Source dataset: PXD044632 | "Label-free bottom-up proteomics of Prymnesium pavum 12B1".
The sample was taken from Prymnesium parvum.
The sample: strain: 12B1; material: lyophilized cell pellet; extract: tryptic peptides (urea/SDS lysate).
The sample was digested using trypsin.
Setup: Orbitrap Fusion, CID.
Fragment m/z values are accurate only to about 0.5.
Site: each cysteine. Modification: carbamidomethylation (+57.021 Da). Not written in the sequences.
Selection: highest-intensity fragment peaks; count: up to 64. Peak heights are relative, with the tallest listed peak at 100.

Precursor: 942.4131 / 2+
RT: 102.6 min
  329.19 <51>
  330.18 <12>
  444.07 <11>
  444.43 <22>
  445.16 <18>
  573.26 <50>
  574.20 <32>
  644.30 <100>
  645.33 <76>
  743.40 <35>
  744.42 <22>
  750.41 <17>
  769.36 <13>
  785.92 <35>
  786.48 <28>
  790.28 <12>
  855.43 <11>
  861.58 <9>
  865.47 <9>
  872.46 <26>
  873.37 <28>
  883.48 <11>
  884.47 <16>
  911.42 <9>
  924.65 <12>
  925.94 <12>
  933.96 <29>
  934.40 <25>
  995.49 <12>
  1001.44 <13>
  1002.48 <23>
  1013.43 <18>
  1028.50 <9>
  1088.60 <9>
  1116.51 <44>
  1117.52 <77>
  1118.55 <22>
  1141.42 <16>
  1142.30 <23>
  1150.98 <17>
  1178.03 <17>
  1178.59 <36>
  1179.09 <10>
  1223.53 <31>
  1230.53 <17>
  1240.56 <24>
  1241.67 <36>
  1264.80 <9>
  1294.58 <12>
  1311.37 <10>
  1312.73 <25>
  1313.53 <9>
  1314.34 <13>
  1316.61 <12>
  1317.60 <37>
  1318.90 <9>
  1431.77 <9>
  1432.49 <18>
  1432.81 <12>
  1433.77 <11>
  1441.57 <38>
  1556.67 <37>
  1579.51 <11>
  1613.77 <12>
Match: SAFFDSLDEEVAEDGPR
Certainty: very strong
PTMs: none
Precursor mass error: -5.5 ppm
Matched intensity: 31%
Protein: DFDF domain-containing protein (AB1Y20_005389, A0AB34J635)
Residues: 265-281
Organism: Prymnesium parvum
Precursor neutral mass: 1882.812 Da
Peaks accounted for: y6 (644.30), y3 (329.19), y5 (573.26), y10 (1116.51), y7 (743.40), y8 (872.46), b11 (1240.56), y7 M+1 (744.42), b7-H2O (750.41), b10 (1141.42), y9 (1001.44), y12 (1316.61), b8 (883.48), y8-NH3 or a8 (855.43), y13 (1431.77), b8-H2O (865.47)